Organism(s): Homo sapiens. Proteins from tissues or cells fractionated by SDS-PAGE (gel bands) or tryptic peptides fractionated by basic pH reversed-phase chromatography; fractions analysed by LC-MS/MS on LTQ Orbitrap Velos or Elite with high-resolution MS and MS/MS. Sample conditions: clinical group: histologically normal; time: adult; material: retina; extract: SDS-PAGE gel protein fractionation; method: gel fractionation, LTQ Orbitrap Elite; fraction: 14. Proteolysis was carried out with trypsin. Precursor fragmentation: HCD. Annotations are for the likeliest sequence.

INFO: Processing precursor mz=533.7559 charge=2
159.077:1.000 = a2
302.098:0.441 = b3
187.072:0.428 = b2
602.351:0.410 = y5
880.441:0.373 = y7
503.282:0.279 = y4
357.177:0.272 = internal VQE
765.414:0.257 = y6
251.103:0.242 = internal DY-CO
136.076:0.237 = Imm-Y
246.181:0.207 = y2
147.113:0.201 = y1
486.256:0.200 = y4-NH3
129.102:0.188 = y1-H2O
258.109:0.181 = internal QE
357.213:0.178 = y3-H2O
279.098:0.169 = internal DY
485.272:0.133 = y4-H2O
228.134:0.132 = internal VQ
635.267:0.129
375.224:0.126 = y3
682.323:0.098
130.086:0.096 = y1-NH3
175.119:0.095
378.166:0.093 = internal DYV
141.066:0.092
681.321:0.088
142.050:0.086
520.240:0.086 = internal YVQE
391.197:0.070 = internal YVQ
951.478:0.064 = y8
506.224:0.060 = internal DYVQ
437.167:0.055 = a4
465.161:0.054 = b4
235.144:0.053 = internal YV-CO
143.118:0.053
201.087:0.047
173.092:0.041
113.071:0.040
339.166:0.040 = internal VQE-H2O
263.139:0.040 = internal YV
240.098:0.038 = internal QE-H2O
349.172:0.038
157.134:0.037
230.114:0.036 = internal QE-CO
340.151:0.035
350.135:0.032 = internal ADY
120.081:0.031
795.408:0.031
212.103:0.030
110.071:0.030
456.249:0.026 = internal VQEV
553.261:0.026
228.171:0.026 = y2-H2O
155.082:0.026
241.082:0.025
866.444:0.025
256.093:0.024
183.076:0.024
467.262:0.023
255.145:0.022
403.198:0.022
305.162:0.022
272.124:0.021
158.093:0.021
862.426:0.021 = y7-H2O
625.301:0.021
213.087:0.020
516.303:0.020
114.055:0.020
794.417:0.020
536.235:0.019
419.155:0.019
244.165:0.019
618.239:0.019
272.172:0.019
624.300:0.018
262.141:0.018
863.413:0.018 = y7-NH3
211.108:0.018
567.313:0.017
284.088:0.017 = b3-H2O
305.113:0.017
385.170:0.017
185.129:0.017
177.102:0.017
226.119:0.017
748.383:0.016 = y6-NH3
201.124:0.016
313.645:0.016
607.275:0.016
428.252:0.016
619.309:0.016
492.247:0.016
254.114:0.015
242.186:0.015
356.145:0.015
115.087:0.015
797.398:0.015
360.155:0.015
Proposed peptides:
1. N(deam)ADYVQEVK, 99%
Theoretical neutral mass: 1065.4979 Da | Precursor mass error: -0.6 ppm | Explained intensity: 78% | Cleavages seen: 8 of 8 | Precursor neutral mass: 1065.497 Da